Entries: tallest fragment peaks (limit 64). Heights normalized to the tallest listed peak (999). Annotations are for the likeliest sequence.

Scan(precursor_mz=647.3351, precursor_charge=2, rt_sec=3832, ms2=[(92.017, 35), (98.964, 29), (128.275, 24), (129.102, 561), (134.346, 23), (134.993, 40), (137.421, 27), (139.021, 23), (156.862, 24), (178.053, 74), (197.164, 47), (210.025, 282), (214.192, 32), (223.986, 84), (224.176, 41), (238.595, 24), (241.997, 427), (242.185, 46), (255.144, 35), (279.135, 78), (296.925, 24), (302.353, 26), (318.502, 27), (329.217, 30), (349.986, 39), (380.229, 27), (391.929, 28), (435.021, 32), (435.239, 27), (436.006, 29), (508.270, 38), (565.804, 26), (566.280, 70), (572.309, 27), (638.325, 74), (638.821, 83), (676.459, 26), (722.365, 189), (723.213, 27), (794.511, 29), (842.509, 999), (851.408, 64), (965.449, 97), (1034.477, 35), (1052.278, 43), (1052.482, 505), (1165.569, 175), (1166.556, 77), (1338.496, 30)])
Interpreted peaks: a2 = 214.192; b2-H2O = 224.176; b2 = 242.185; y2 = 279.135; b3 = 329.217; y3 = 435.239; b9^2 = 508.270; y4 = 566.280; b5 = 572.309; prec-H2O^2 = 638.325; prec-NH3^2 = 638.821; y6 = 722.365; y7 = 851.408; y8 = 965.449; y9-H2O = 1034.477; y9 = 1052.482; y10 = 1165.569
Proposed peptides: {"KLSNEGVMRPY": "99%"}
PTMs: none; Formula: C56H92N16O17S; Monoisotopic mass: 1292.6547 Da; Precursor mass error: +0.7 ppm; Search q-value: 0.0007; From protein: Uncharacterized protein (C3747_14g205, A0A2V2V5T3); Residues: 38-48; Organism: Trypanosoma cruzi; Observed mass: 1292.656 Da

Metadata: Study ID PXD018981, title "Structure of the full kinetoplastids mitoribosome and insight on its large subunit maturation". Species in the dataset: Leishmania tarentolae and Trypanosoma cruzi cruzi. Cleaved with trypsin. Mass spectrometer used: Q Exactive.